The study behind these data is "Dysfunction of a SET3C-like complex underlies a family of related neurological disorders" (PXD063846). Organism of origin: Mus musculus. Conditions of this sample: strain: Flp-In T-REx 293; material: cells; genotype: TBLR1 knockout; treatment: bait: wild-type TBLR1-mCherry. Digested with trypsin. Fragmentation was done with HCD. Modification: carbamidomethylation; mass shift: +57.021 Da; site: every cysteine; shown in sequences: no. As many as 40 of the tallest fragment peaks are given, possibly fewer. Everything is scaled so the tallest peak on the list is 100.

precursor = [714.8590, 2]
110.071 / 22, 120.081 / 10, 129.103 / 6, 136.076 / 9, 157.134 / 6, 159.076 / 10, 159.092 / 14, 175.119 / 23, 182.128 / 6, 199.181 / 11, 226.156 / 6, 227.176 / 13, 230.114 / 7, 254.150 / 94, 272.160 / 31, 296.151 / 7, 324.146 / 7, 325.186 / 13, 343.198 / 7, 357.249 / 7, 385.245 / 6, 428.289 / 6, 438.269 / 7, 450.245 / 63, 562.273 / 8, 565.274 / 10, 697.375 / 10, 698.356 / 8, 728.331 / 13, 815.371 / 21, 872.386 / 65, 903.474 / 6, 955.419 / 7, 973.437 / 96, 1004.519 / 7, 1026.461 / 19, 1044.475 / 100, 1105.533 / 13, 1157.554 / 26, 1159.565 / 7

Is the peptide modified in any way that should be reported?
No modification to report.

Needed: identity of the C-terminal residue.
Arginine, symbol R.

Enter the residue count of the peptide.
The peptide has 14 residues.

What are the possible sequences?
GTLLATGSYDGFAR
Assignment confidence: very high, 99%

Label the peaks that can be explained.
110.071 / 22 none, 120.081 / 10 immonium F, 129.103 / 6 none, 136.076 / 9 immonium Y, 157.134 / 6 none, 159.076 / 10 b2, 159.092 / 14 none, 175.119 / 23 y1, 182.128 / 6 none, 199.181 / 11 LL-CO internal, 226.156 / 6 none, 227.176 / 13 LL internal, 230.114 / 7 ATG internal, 254.150 / 94 b3-H2O, 272.160 / 31 b3, 296.151 / 7 none, 324.146 / 7 none, 325.186 / 13 none, 343.198 / 7 LATG internal, 357.249 / 7 a4, 385.245 / 6 b4, 428.289 / 6 none, 438.269 / 7 b5-H2O, 450.245 / 63 y4, 562.273 / 8 none, 565.274 / 10 y5, 697.375 / 10 none, 698.356 / 8 none, 728.331 / 13 y6, 815.371 / 21 y7, 872.386 / 65 y8, 903.474 / 6 none, 955.419 / 7 y9-H2O, 973.437 / 96 y9, 1004.519 / 7 none, 1026.461 / 19 y10-H2O, 1044.475 / 100 y10, 1105.533 / 13 none, 1157.554 / 26 y11, 1159.565 / 7 none

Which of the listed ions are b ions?
b2, b3 and b4.